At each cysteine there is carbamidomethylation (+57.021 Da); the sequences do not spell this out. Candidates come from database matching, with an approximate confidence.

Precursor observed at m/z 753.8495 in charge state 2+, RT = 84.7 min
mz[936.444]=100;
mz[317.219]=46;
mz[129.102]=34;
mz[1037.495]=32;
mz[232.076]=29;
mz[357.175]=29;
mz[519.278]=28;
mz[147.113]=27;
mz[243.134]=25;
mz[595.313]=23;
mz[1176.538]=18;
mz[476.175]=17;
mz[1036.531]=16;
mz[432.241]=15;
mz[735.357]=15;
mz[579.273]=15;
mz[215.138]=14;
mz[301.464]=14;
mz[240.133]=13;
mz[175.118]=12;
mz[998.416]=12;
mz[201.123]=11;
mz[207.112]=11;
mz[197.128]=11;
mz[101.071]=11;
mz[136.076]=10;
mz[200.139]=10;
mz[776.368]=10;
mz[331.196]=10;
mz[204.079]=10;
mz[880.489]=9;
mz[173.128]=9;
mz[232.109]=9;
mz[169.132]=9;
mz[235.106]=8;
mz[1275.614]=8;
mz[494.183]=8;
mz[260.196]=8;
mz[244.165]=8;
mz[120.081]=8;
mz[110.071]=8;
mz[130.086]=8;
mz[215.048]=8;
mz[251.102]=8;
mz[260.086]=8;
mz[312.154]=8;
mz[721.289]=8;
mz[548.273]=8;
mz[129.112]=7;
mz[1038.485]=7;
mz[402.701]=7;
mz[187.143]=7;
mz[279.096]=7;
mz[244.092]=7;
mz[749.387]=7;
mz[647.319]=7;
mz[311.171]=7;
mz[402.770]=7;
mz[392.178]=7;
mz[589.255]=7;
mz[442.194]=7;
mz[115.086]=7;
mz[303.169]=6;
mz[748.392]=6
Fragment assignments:
m/z 129.102: y1-H2O
m/z 130.086: y1-NH3
m/z 147.113: y1
m/z 204.079: a2
m/z 232.076: b2
m/z 244.165: y2
m/z 331.196: y3
m/z 647.319: y6
m/z 776.368: y7
m/z 1176.538: y11
m/z 1275.614: y12
Interpretation: ACVDTALENMASPK (99%)
Modified residues: only the fixed ones
Elemental formula: C61H103N17O23S2
Theoretical neutral mass: 1505.6854 Da
Error: -0.6 ppm
Intensity explained: 19%
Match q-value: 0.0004
Measured neutral mass: 1505.684 Da
Order taken from the database: A1-C2, D4-L7, N9-A11

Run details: In terms of species, the sample is from Sus scrofa domesticus. The digesting enzyme was trypsin. Instrument: Q Exactive HF, HCD.